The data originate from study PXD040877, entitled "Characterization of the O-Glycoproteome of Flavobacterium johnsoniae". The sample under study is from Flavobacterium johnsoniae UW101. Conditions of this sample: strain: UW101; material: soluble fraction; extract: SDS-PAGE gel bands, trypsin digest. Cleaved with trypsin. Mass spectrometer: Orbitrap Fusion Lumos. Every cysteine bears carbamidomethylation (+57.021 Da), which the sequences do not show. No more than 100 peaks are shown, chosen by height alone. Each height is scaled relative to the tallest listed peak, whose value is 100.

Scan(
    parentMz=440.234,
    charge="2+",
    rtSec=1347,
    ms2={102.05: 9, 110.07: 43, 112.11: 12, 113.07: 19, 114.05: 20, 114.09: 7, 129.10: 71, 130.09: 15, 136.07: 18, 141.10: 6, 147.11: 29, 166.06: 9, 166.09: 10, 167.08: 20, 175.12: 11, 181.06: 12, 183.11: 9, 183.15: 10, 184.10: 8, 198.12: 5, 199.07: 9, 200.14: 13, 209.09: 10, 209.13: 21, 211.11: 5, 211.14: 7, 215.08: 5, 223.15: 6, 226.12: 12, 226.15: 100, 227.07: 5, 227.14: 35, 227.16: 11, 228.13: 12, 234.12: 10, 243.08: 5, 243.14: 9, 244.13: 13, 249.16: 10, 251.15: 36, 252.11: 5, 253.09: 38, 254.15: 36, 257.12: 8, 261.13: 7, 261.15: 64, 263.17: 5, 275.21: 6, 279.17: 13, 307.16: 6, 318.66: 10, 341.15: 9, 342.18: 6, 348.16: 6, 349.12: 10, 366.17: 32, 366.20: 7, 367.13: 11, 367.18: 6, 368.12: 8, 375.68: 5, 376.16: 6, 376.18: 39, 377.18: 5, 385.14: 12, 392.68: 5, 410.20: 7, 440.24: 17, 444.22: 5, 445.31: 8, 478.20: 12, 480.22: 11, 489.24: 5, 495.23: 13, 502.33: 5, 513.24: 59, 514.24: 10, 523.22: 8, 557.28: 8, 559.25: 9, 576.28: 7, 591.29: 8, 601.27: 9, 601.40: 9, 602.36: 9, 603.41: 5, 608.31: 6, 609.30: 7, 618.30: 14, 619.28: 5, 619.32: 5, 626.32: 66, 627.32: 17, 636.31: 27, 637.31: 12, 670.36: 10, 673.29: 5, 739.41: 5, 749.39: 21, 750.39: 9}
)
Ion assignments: 226.15 -> a2; 129.10 -> y1-18; 626.32 -> y5; 261.15 -> y2; 513.24 -> y4; 110.07 -> H immonium; 376.18 -> y3; 254.15 -> b2; 366.17 -> internal-IHD; 147.11 -> y1; 113.07 -> a1; 627.32 -> y5 M+1; 130.09 -> y1-17; 495.23 -> y4-18; 244.13 -> y2-17; 367.13 -> internal-HDN; 480.22 -> internal-IHDN; 227.16 -> a2 M+1; 514.24 -> y4 M+1; 243.14 -> y2-18; 257.12 -> y4^2+; 609.30 -> y5-17; 608.31 -> y5-18; 367.18 -> internal-IHD M+1; 377.18 -> y3 M+1; 739.41 -> y6; 619.32 -> b5
Plausible peptides:
1) (+26)-NIIHDNK (90%)
Calculated monoisotopic mass: 878.4610 Da; Organism: Flavobacterium johnsoniae